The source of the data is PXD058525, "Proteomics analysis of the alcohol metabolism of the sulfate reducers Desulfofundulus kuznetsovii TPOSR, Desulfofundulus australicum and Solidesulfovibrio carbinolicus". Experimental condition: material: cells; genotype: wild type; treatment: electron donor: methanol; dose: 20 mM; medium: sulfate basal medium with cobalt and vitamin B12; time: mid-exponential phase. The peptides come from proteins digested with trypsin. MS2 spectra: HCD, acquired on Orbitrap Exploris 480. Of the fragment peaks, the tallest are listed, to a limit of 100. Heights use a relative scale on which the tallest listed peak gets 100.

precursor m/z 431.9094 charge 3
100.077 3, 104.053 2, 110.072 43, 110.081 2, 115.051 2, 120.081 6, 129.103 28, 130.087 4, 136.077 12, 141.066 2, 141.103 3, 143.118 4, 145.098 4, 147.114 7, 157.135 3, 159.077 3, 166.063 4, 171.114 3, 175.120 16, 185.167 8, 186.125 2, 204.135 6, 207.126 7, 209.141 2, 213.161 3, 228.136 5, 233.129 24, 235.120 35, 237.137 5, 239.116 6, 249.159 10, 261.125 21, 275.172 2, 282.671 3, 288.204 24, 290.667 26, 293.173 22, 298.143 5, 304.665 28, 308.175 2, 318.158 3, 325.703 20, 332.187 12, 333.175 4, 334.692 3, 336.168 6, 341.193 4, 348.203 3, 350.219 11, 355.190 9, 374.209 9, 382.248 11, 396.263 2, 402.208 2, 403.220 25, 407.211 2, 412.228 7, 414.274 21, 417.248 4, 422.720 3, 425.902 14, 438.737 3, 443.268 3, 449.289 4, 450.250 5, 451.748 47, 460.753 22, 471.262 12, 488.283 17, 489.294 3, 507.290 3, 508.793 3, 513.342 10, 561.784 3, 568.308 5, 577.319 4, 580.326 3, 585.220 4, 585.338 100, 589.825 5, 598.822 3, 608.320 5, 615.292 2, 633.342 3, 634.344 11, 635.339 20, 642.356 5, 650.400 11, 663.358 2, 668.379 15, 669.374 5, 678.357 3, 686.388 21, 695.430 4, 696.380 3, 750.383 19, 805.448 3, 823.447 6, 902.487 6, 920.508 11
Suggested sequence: PYIPHTPAEIR
Assignment confidence: 90%
PTMs: none; Elemental formula: C60H92N16O16; Calculated monoisotopic mass: 1292.6877 Da; Explained intensity: 61%; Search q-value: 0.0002; Measured neutral mass: 1292.706 Da; Order not fixed by the main ion series: none
Assignments: imm H 110.072 | imm Y 136.077 | y1 175.120 | int. PH-CO 207.126 | a2 233.129 | int. PH 235.120 | int. HT 239.116 | b2 261.125 | y2 288.204 | y5^2+ 293.173 | int. PAE 298.143 | b5^2+ 304.665 | int. PHT-H2O 318.158 | y6-H2O^2+ 334.692 | int. PHT 336.168 | int. IPH 348.203 | b6^2+ 355.190 | b3 374.209 | y7-H2O^2+ 403.220 | y7^2+ 412.228 | y3 417.248 | precursor-H2O^3+ 425.902 | a4 443.268 | y8-H2O^2+ 451.748 | y8^2+ 460.753 | b4 471.262 | y4 488.283 | y5-NH3 568.308 | a5 580.326 | y5 585.338 | y10-H2O^2+ 589.825 | y10^2+ 598.822 | b5 608.320 | y6-H2O 668.379 | y6 686.388 | y7 823.447 | y8-H2O 902.487 | y8 920.508